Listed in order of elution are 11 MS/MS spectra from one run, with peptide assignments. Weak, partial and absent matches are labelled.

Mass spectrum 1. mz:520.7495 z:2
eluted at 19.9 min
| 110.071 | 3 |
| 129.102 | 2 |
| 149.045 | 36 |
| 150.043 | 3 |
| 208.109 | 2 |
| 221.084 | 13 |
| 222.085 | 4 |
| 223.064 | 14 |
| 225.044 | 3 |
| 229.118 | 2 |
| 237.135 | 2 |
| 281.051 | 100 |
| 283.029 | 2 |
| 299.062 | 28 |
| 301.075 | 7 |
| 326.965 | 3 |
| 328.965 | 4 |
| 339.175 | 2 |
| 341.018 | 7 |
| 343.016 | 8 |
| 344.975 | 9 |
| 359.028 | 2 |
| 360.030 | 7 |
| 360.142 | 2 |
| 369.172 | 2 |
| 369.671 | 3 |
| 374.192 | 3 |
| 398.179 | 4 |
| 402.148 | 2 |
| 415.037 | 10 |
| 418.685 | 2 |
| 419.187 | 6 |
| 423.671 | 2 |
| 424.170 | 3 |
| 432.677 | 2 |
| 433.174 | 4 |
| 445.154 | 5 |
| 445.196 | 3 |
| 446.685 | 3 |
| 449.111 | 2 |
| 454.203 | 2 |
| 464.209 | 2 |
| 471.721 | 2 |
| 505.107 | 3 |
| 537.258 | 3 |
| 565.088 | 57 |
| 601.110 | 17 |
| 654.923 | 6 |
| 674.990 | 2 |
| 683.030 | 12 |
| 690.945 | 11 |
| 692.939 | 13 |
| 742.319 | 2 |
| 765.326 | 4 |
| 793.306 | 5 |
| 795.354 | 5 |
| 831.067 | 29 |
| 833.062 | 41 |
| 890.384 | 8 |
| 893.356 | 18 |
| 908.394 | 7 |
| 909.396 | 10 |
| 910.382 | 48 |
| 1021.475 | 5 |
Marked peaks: b2 +VH at 237.135, b3 +H at 374.192, b4 +Y at 537.258, b7 +SGN at 795.354, b7++ at 398.179, b8 +N at 909.396, y2-NH3 at 229.118, b8-NH3++ at 446.685, imm H at 110.071
Suggested sequence: VHHYSGNNI (prob. 90%)
Taxon: Homo sapiens
Observed mass: 1039.484 Da

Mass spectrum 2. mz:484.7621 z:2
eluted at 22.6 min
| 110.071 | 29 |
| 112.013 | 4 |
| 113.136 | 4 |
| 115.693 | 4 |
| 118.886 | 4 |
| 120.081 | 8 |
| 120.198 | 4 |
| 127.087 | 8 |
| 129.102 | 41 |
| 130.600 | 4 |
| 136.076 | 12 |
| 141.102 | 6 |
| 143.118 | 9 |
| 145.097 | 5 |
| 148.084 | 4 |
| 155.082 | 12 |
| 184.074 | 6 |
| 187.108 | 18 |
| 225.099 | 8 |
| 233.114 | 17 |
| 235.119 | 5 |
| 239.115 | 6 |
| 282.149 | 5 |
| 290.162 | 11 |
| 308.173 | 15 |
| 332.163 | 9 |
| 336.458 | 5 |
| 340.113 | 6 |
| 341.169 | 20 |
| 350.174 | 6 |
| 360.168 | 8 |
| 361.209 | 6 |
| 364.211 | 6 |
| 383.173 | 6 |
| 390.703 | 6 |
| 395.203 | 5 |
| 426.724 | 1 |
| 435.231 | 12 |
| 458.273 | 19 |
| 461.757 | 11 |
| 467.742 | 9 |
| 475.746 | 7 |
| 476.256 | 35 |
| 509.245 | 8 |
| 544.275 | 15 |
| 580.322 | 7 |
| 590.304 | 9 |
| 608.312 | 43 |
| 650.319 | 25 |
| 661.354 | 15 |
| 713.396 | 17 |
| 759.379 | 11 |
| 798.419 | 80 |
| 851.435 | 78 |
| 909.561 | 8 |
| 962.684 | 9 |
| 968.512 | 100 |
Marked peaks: y2 +DV at 233.114, y3 +K at 361.209, y6 +SNV at 661.354, y7 +H at 798.419, b3 +GLH at 308.173, b4 +S at 395.203, b5 +N at 509.245, b6 +V at 608.312, b8 +KD at 851.435, y7-H2O++ at 390.703, b3-H2O at 290.162, b6-H2O at 590.304, a2 at 143.118, a6 at 580.322, precursor-NH3++ at 476.256, precursor at 968.512, internal-HS at 225.099, imm H at 110.071
Suggested sequence: GLHSNVKDV (prob. 99%)
Taxon: Homo sapiens
Observed mass: 967.510 Da

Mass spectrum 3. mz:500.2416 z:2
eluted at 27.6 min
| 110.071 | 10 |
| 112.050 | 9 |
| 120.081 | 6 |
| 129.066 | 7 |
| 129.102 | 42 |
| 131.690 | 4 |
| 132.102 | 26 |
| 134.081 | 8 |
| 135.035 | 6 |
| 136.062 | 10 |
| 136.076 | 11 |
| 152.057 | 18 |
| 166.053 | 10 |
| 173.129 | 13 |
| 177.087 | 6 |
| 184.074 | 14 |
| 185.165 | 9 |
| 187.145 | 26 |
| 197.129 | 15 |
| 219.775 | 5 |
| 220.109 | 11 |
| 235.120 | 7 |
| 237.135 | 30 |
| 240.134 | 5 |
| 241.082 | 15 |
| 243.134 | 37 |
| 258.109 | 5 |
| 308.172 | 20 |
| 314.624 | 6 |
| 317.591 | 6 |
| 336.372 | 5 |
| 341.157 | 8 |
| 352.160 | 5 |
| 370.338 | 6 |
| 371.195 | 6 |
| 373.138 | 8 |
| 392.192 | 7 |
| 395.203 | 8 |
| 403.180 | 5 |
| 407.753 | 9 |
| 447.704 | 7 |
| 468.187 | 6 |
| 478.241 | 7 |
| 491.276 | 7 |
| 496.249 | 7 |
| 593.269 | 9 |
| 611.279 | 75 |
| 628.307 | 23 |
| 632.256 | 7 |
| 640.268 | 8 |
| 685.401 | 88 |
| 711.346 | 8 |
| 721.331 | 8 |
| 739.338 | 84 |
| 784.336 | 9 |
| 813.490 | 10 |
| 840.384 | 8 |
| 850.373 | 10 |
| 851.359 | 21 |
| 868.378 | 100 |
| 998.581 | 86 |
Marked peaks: y1 +I at 132.102, b2 +VH at 237.135, b3 +A at 308.172, b4 +S at 395.203, b5 +T at 496.249, b6 +D at 611.279, b7 +Q at 739.338, b8 +E at 868.378, y2-H2O at 243.134, y3-H2O at 371.195, b5-H2O at 478.241, b6-H2O at 593.269, b7-H2O at 721.331, b8-H2O at 850.373, b8-NH3 at 851.359, a7 at 711.346, a8 at 840.384, internal-QE at 258.109, internal-DQE at 373.138, imm H at 110.071
Suggested sequence: VHASTDQEI (prob. 99%)
Taxon: Homo sapiens
Observed mass: 998.469 Da

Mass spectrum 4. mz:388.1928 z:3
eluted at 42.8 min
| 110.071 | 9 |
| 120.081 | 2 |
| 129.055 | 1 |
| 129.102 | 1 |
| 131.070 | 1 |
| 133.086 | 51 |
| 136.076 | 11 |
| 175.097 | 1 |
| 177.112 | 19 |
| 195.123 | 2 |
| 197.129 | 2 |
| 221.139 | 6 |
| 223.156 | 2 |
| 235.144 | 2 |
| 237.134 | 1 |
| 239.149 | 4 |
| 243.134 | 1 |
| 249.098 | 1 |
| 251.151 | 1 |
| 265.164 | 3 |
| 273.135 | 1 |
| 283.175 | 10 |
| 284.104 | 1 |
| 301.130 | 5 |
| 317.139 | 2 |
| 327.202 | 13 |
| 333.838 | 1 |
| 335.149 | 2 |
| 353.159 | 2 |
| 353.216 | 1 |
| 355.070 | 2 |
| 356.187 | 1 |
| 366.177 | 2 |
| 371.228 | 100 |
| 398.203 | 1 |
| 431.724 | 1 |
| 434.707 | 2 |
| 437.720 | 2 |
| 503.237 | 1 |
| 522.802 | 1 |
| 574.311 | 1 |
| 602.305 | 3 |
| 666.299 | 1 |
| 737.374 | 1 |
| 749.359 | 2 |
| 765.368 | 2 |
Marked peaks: y3 +HEI at 398.203, y6 +DHV at 749.359, y7++ +I at 431.724, y8+++ +H at 333.838, b2 +YH at 301.130, b5 +IDH at 666.299, b6 +V at 765.368, y2-H2O at 243.134, y6-H2O++ at 366.177, a2 at 273.135, a6 at 737.374, imm H at 110.071, imm Y at 136.076
Suggested sequence: YHIDHVHEI (prob. 90%)
Taxon: Homo sapiens
Observed mass: 1161.557 Da

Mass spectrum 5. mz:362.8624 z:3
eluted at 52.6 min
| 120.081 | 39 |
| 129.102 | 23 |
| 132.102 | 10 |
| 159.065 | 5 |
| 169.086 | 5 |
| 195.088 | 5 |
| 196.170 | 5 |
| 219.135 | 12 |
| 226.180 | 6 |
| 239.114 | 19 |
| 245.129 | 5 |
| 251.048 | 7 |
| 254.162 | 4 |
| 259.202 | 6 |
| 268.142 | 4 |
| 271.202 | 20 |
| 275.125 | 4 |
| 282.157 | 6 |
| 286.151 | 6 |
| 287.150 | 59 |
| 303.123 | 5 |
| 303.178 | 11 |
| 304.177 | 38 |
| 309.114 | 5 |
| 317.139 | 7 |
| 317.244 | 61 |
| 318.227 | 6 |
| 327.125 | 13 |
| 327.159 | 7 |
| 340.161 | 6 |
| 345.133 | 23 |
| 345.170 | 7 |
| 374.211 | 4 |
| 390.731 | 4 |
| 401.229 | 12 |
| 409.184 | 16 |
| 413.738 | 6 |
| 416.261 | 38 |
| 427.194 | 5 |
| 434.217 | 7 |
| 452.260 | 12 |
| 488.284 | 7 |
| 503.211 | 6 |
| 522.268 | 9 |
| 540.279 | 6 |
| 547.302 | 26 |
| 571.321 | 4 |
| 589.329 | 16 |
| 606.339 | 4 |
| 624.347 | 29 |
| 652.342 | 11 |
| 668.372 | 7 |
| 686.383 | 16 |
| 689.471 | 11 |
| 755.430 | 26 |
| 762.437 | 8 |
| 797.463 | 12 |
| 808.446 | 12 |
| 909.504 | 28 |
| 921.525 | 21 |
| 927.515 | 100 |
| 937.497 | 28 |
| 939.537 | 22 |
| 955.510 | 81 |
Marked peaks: y1 +L at 132.102, y3 +QR at 416.261, y4 +M at 547.302, y6++ +SL at 374.211, b2 +TH at 239.114, b3 +T at 340.161, b4 +S at 427.194, b5 +L at 540.279, b4-H2O at 409.184, b5-H2O at 522.268, b6-H2O++ at 327.159
Suggested sequence: THTSLMQRL (prob. 90%)
Taxon: Homo sapiens
Observed mass: 1085.565 Da

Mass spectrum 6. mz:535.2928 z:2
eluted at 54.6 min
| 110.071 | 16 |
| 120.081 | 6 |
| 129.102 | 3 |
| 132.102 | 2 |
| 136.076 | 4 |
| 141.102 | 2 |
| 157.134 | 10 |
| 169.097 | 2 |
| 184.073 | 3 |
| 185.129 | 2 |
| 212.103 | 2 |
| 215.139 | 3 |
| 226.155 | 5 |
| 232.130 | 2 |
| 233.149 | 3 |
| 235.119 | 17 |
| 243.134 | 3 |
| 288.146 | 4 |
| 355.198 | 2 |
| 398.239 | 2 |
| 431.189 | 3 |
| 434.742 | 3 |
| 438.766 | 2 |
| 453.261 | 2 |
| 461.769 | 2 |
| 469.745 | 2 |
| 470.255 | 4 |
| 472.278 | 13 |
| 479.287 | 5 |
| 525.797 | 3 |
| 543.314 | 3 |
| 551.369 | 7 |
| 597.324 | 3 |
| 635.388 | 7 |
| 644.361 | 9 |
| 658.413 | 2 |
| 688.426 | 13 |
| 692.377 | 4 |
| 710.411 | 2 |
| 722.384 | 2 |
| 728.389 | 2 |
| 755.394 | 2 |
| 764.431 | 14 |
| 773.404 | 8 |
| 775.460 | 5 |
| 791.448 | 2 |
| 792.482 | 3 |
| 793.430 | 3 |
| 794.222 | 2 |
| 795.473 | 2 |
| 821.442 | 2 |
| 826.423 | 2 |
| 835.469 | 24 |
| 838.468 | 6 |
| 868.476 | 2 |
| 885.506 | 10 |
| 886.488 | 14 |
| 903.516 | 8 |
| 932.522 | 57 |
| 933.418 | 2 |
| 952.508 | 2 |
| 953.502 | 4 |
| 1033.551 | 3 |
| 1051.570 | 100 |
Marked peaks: y1 +L at 132.102, y5 at 635.388, y6 +E at 764.431, y7 +A at 835.469, y8 +P at 932.522, b2 +HP at 235.119, b8++ at 469.745, y2-H2O at 185.129, b3-H2O at 288.146, imm H at 110.071, imm Y at 136.076
Suggested sequence: HPAELYRAL (prob. 99%)
Taxon: Homo sapiens
Observed mass: 1068.571 Da

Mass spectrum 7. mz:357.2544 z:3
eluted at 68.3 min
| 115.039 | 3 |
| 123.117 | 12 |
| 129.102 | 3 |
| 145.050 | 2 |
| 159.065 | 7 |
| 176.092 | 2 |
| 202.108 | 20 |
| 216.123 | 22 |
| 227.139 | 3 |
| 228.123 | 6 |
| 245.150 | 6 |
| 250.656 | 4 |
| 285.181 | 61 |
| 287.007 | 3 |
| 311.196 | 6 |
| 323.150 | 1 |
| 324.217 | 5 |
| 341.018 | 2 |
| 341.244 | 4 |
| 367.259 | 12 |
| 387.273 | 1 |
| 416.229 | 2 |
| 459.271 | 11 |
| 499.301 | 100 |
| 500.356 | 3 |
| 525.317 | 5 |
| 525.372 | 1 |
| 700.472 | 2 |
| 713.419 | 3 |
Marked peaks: y3 +RLV at 387.273, y4 +I at 500.356, y6 +SL at 700.472
Suggested sequence: KLKSLIRLV (prob. 70%) or KLKSLLRLV (prob. 20%)
Observed mass: 1068.741 Da

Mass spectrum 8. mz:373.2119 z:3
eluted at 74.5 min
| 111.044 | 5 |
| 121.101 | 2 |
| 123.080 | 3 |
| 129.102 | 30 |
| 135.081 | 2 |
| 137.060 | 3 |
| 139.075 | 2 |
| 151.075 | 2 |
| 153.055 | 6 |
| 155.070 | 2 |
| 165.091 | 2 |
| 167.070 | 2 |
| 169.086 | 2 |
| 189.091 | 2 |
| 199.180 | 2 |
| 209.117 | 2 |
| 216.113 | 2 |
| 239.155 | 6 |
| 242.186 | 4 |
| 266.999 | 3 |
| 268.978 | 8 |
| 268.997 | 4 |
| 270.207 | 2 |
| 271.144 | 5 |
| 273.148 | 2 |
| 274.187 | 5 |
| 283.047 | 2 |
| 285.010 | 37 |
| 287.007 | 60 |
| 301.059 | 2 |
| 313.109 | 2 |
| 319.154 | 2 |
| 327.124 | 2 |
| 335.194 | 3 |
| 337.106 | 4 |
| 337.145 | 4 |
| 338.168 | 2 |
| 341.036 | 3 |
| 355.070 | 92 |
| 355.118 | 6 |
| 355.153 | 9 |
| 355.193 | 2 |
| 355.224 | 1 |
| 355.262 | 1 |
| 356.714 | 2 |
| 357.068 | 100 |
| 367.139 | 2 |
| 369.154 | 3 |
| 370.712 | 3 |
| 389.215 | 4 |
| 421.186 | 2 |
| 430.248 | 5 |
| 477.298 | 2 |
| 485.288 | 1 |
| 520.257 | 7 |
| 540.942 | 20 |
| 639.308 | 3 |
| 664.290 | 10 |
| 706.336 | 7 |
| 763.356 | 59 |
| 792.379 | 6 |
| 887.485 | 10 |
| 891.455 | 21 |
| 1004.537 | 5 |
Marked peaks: y2 +RV at 274.187, y3 +D at 389.215, y4 +M at 520.257, y5 +W at 706.336, y6 +G at 763.356, y7 +K at 891.455, y8 +L at 1004.537, a2 at 199.180
Suggested sequence: ILKGWMDRV (prob. 99%)
Taxon: Homo sapiens
Observed mass: 1116.614 Da

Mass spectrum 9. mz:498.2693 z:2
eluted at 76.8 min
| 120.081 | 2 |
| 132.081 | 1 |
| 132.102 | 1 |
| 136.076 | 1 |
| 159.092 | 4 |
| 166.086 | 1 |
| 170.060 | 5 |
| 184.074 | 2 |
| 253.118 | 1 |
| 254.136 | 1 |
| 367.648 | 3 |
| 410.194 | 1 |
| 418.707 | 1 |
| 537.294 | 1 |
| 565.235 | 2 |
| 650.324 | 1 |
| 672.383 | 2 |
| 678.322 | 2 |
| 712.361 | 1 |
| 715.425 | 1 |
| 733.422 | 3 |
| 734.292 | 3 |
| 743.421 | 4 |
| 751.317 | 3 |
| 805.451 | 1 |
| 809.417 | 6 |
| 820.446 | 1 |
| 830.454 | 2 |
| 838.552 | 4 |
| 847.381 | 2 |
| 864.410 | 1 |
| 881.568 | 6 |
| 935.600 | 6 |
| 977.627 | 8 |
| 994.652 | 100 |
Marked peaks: y1 +F at 166.086, y2 +S at 253.118, b6 at 672.383, b7 +A at 743.421, b8 +S at 830.454, a7 at 715.425, imm F at 120.081
Suggested sequence: RPFTVAASF (prob. 90%)
Taxon: Homo sapiens
Observed mass: 994.524 Da

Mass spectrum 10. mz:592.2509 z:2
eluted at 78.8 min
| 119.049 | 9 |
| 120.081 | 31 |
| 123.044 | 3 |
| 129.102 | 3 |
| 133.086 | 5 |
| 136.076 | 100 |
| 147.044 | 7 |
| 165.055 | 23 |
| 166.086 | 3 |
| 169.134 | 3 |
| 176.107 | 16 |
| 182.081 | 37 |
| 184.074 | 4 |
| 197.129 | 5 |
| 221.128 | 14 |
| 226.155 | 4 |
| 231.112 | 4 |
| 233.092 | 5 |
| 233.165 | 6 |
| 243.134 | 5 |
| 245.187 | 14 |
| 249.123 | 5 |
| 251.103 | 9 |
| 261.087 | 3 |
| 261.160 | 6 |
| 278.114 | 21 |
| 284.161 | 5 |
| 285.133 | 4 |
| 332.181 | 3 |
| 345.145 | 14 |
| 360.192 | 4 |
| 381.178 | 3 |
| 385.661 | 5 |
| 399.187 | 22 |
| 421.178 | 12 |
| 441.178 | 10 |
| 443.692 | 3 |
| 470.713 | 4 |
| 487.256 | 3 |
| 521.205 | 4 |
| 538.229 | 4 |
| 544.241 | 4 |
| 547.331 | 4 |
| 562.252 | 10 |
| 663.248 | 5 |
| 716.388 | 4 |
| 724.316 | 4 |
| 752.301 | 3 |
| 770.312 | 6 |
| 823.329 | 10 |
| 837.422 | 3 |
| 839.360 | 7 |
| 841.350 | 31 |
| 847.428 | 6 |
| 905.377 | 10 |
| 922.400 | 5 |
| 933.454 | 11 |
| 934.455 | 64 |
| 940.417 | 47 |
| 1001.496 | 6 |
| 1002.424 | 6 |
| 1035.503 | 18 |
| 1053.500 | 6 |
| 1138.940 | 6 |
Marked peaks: y1 +Y at 182.081, y2 +Y at 345.145, b2 +YN at 278.114, b3 +Y at 441.178, b4 +P at 538.229, b7 +VSD at 839.360, b8 +Y at 1002.424, b2-NH3 at 261.087, b4-NH3 at 521.205, internal-PVS at 284.161, internal-YPV at 360.192, internal-PVSD at 399.187, internal-PVSDY at 562.252, imm Y at 136.076
Suggested sequence: YNYPVSDYY (prob. 99%)
Taxon: Homo sapiens
Observed mass: 1182.487 Da
Likely interfering peptide: EHDPQYAVIL/2 at m/z 592.80, with y2 at 245.187, b6 at 770.312, b7 at 841.350, b8 at 940.417, b9 at 1053.500

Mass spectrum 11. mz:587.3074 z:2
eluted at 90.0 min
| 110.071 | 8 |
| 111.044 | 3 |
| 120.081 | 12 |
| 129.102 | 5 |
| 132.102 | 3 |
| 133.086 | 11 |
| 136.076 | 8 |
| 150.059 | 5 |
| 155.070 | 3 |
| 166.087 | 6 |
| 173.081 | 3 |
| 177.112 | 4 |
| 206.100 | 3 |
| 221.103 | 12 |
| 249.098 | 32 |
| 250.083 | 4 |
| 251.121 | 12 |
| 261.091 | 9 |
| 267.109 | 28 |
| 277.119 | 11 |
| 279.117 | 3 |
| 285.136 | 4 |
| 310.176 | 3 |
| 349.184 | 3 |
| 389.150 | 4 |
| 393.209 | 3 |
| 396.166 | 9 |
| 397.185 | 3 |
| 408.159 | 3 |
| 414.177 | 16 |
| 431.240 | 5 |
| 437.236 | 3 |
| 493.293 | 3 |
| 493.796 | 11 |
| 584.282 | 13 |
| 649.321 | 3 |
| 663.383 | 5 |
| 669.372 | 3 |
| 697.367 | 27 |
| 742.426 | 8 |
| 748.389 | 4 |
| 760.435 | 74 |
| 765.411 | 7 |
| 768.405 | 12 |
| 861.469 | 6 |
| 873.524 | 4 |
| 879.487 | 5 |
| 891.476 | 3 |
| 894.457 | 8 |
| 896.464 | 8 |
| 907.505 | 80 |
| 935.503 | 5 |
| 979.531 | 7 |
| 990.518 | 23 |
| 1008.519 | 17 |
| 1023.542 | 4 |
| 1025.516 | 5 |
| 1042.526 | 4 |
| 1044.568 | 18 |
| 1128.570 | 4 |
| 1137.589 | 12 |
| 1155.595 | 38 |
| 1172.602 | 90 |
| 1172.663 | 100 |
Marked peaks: y1 +F at 166.087, y5 at 663.383, y6 +P at 760.435, y7 +F at 907.505, y8 +H at 1044.568, b2 +EH at 267.109, b3 +F at 414.177, b7 at 879.487, b8 +E at 1008.519, y2-H2O at 277.119, y6-H2O at 742.426, b2-H2O at 249.098, b3-H2O at 396.166, b5-H2O at 649.321, b6-H2O at 748.389, b7-H2O at 861.469, b7-H2O++ at 431.240, b8-H2O at 990.518, internal-HF at 285.136, imm H at 110.071, imm F at 120.081
Suggested sequence: EHFPRVLEF (prob. 99%)
Taxon: Homo sapiens
Observed mass: 1172.600 Da

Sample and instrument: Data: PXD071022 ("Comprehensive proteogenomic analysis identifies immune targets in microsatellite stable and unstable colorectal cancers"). Species sampled: Homo sapiens. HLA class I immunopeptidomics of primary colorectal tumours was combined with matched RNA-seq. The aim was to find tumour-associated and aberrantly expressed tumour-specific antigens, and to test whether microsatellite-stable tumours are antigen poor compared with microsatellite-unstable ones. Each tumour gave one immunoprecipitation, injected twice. Recorded for this sample: material: primary tumor tissue (colon); clinical group: colorectal adenocarcinoma; extract: HLA class I peptides (W6/32 immunoprecipitation). There was no protease digestion in this experiment. The measurements were made on Orbitrap Ascend.